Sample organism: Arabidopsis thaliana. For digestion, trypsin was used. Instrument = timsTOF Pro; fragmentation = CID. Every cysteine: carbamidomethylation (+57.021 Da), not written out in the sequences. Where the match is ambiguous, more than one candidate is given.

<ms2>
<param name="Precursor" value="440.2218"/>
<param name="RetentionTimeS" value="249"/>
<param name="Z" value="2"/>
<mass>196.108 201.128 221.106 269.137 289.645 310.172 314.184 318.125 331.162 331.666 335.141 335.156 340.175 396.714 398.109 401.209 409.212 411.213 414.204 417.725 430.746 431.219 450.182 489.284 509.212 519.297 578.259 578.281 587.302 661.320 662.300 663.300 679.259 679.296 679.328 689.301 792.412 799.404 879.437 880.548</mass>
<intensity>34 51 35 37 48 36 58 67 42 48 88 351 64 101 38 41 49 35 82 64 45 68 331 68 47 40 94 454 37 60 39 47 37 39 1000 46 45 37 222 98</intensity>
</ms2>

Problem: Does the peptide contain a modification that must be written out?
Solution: No, there is none to report.

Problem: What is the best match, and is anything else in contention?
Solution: {"SLTKDCR": "99%"}

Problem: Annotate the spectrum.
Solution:
679.328  y5
578.281  y4
335.156  y2
450.182  y3
396.714  y6 2+
431.219  p-H2O 2+
318.125  y2-NH3
661.320  y5-H2O
201.128  b2
289.645  y4 2+
792.412  y6
331.162  y5-H2O 2+
662.300  y5-NH3

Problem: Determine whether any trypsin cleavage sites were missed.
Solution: Missed cleavages: 1; C-terminal to K4.

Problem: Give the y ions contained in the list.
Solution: y2, y3, y4, y5 and y6.